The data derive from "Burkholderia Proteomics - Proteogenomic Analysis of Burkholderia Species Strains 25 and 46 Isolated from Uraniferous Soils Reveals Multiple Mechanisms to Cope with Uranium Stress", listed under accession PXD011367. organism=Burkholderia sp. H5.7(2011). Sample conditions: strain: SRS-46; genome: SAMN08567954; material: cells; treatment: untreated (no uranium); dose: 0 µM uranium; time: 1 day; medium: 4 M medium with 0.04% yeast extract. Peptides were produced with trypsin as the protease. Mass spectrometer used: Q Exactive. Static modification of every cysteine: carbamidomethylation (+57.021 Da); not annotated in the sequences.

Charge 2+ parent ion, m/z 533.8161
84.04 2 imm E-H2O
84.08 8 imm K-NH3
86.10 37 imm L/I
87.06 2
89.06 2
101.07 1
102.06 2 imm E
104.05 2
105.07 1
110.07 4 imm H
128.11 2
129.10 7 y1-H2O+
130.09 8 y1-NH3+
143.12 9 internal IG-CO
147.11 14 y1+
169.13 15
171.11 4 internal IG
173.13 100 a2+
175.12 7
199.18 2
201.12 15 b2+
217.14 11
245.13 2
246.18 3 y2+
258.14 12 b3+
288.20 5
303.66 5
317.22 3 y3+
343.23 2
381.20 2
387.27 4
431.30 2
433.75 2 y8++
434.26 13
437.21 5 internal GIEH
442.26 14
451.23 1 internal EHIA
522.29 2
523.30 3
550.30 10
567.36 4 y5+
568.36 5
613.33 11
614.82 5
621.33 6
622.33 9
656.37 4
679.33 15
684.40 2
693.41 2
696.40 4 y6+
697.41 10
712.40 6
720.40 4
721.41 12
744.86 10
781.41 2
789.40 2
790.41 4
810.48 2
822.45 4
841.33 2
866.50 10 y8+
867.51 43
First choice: SIGIEHIAVK
Est. probability: 99%
Monoisotopic mass: 1065.6182 Da; Mass error: -0.6 ppm; Intensity explained: 49%; Bonds covered: 7 of 9; Protein match: N-acetylmuramoyl-L-alanine amidase (C5615_17910, A0A2S8IQL9); Protein positions: 273-282; Neutral mass: 1065.618 Da; Residues the ladder does not order: S1-I2, H6-I7